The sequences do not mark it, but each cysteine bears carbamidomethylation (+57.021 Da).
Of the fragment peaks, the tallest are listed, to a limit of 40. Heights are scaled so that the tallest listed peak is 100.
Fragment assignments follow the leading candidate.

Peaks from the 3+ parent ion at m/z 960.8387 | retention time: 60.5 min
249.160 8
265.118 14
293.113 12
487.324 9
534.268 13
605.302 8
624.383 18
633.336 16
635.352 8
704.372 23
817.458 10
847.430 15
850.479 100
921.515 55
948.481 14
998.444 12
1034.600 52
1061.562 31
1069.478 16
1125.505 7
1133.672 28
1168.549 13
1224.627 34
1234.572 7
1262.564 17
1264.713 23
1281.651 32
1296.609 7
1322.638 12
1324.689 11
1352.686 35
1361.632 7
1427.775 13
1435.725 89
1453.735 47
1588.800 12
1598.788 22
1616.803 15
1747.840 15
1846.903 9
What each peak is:
- 487.324: y5
- 624.383: y6
- 850.479: y8
- 921.515: y9
- 1034.600: y10
- 1133.672: y11
- 1264.713: y12
- 1427.775: y13
- 635.352: b5
- 847.430: b7
- 948.481: b8
- 1061.562: b9
- 1224.627: b10
- 1281.651: b11
- 1352.686: b12
- 1453.735: b13
- 1616.803: b14
- 1747.840: b15
- 1846.903: b16
- 1435.725: b13-H2O
- 1598.788: b14-H2O
- 249.160: a2
- 1324.689: a12
- 1588.800: a14
- 265.118: internal-YT
- 534.268: internal-PEHGL
- 633.336: internal-PEHGLV
ID: IYTTRPDTLYGATYMVLAPEHGLVAK (confident)
Modifications: none
Elemental formula: C132H206N32O38S
Calculated mass: 2879.4892 Da
Error: +1.8 ppm
From protein: Leucine--tRNA ligase (leuS, A0A0B7GWS5)
Likely co-fragmented peptide: TIMDYGAVAGASYTDEQK (2+, m/z 960.44): y9 998.444, y10 1069.478, y11 1168.549, y13 1296.609

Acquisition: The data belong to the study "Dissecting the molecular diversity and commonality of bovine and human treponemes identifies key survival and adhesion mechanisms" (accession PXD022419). Sample conditions: organism: Treponema phagedenis; material: cell pellet. The protease here was trypsin. Spectra from Q Exactive.